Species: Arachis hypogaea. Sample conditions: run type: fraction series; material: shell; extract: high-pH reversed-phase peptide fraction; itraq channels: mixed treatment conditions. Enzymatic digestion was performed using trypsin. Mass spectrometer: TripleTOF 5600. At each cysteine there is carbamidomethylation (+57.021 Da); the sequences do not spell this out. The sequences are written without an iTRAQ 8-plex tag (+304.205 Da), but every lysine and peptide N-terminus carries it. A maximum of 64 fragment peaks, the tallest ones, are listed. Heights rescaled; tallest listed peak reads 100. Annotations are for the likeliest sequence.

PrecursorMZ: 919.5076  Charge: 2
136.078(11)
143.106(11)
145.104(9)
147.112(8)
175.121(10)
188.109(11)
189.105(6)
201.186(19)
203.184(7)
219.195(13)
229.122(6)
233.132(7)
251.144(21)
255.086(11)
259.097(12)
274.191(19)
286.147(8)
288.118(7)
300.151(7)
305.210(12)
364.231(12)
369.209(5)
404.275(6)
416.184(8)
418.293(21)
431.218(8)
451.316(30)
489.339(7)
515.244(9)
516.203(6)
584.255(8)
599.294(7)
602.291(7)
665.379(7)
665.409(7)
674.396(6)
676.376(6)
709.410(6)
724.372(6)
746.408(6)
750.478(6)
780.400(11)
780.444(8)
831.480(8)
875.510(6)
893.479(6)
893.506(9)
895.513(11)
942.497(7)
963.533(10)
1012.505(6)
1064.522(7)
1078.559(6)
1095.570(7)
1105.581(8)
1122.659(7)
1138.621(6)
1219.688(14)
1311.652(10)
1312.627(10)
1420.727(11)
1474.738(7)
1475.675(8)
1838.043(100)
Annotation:
- y1, 175.121
- y2, 274.191
- b1, 418.293
- b2, 489.339
- b6, 875.510
- y9, 963.533
- y10, 1078.559
- y14, 1420.727
- prec, 1838.043
Interpretation: LATGIDVSVFAADVR - very likely
Mods: only the fixed ones
Theoretical neutral mass: 1837.0252 Da
Bonds covered: 6 of 14
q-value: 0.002
Residues the ladder does not order: T3-I5, V7-D13